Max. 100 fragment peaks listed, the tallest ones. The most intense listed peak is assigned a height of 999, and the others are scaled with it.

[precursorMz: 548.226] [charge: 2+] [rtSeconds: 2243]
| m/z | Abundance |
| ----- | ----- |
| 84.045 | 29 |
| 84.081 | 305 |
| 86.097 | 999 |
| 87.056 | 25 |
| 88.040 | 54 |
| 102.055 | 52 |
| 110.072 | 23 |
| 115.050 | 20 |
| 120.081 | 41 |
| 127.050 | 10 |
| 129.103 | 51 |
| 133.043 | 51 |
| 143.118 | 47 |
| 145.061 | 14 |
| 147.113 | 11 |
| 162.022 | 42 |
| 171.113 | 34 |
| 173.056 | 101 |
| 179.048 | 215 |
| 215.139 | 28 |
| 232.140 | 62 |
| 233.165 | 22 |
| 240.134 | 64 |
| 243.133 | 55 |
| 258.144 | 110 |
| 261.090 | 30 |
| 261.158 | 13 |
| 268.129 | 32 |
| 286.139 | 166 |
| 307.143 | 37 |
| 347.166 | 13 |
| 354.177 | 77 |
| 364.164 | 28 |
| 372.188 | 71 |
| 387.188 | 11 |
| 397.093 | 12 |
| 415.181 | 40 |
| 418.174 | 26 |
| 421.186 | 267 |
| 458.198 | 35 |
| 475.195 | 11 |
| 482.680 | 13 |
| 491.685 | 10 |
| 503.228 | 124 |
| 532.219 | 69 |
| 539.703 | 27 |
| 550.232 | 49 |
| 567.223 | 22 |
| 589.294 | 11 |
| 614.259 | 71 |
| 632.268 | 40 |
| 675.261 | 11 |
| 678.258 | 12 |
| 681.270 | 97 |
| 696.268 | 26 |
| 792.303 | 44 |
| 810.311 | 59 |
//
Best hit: DGLEMEK(+114.04)C(+57.02)
Estimated confidence: very high, 99%
Theoretical neutral mass: 1094.4372 Da; Intensity explained: 74%; Cleavages seen: 6 of 7; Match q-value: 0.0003; Protein match: Translationally-controlled tumor protein (Tpt1, P63028); Location: 165-172; Protein's organism: Mus musculus; Observed mass: 1094.437 Da
Assignments:
  179.048 y1
  421.186 y2
  550.232 y3
  681.270 y4
  810.311 y5
  173.056 b2
  286.139 b3
  415.181 b4
  675.261 b6
  532.219 y3-H2O
  792.303 y5-H2O
  268.129 b3-H2O
  88.040 a1
  145.061 a2
  258.144 a3
  387.188 a4
  143.118 GL-CO internal
  171.113 GL internal
  215.139 LE-CO internal
  243.133 LE internal
  261.090 EM internal
  354.177 EK(+114.04)-H2O internal
  372.188 EK(+114.04) internal
  503.228 MEK(+114.04) internal
  632.268 EMEK(+114.04) internal
  84.045 imm E-H2O
  86.097 imm L/I
  102.055 imm E
  133.043 imm C(cam)

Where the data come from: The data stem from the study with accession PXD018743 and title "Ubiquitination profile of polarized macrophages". Sample: Mus musculus. Experimental condition: material: macrophages; treatment: interleukin-4; extract: K-ε-GG ubiquitin remnant peptide enrichment. Enzyme: trypsin. Instrument and fragmentation method: Q Exactive, HCD.